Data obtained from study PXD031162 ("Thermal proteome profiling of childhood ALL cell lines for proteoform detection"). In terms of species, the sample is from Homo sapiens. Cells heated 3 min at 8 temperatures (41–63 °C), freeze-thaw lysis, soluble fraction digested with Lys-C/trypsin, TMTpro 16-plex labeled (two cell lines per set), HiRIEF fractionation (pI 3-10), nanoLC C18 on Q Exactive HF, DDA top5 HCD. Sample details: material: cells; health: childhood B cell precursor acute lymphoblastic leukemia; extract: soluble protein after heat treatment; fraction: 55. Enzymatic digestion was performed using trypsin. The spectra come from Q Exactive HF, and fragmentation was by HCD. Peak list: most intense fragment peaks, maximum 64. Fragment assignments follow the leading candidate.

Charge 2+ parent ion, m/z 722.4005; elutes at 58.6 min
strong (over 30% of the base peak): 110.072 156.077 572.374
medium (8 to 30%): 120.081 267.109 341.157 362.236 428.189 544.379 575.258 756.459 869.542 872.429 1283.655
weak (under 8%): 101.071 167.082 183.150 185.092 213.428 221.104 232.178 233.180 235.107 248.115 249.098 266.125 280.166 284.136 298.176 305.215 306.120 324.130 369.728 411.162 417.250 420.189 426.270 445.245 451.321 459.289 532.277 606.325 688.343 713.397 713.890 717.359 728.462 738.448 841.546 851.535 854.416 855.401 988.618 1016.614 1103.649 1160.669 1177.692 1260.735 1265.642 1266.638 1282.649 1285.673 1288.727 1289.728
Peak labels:
y1: 156.077
b3: 572.374
immonium H: 110.072
a3: 544.379
b5: 756.459
b6: 869.542
y4: 428.189
y8: 872.429
b1: 362.236
immonium F: 120.081
y2-NH3: 267.109
y3: 341.157
y5: 575.258
b7: 1016.614
b5-H2O: 738.448
whole tag: 305.215
a6: 841.546
int. IPS-H2O: 280.166
b10 M+1: 1289.728
b10: 1288.727
y2-H2O: 266.125
b6-H2O: 851.535
int. PS-H2O: 167.082
y8-NH3: 855.401
y4-NH3: 411.162
immonium Q: 101.071
int. IPS: 298.176
prec-NH3++: 713.890
b8: 1103.649
y3-NH3: 324.130
int. FS: 235.107
b9: 1160.669
b2: 459.289
int. PS: 185.092
int. PSLF: 445.245
a7: 988.618
y6: 688.343
a5: 728.462
int. PSLFS: 532.277
y8-H2O: 854.416
y2: 284.136
prec-H2O++: 713.397
a10: 1260.735
int. FSGQ: 420.189
Best match: [TMTpro]-GPIPSLFSGQH, firm, 99%
Chemical formula: C60[13C]7H103N15[15N]2O18; Backbone bonds with an ion: 9 of 10; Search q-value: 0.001; From protein: Death-inducer obliterator 1 (DIDO1, Q9BTC0); Position in protein: 1805-1815; Neutral mass: 1442.786 Da; Peptide ends: one end was not made by the enzyme